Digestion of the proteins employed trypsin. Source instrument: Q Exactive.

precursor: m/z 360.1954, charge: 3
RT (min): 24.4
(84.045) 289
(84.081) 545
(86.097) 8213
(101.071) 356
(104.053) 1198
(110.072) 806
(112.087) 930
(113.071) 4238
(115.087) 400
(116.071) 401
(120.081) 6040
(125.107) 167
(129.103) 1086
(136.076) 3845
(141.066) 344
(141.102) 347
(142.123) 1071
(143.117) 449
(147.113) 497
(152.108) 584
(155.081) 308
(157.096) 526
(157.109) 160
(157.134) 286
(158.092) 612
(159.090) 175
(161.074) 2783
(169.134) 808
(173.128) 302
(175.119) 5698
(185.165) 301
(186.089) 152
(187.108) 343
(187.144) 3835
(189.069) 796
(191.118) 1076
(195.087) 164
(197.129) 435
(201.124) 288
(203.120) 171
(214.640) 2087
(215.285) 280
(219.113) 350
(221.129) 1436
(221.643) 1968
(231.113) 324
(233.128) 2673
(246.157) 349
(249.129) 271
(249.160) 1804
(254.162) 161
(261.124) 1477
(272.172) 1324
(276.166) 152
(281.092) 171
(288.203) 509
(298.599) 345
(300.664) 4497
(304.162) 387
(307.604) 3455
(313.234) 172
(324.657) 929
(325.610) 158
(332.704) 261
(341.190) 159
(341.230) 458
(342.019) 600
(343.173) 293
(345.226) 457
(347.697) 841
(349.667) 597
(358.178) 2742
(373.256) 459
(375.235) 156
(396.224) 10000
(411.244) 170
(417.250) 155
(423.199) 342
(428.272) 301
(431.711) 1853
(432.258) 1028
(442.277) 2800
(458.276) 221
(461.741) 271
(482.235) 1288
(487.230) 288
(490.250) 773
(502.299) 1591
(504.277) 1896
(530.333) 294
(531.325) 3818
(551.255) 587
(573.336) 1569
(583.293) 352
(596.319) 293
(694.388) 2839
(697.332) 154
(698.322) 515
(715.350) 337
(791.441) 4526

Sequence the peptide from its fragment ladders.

A neutral mass of 1077.564 Da follows from the precursor at m/z 360.1954 with charge 3+.

The y ladder begins at 19.018 (water plus a proton) and is read from the C-terminus:
y1 175.119: +156.101 = R
y2 304.162: +129.043 = E
y3 432.258: +128.096 = K
y4 531.325: +99.067 = V
y5 694.388: +163.063 = Y
y6 791.441: +97.053 = P
From: last y ion; to: whole peptide (MH+); difference: 287.13 = a gap that fits M + R, or T + W (order open)

From these steps alone: [287.13]PYVKER.

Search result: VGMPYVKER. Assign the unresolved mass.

287.13: VGM, 287.130 by calculation
The peptide's calculated mass is 1077.564 Da.

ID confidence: 99%
Peak identities:
  175.119 y1
  304.162 y2
  432.258 y3
  531.325 y4
  694.388 y5
  347.697 y5^2+
  791.441 y6
  396.224 y6^2+
  461.741 y7^2+
  490.250 y8^2+
  157.096 b2
  157.109 y1-H2O
  158.092 y1-NH3
  129.103 a2
  84.045 immonium E-H2O
  84.081 immonium K-NH3
  104.053 immonium M
  112.087 immonium R-NH3
  136.076 immonium Y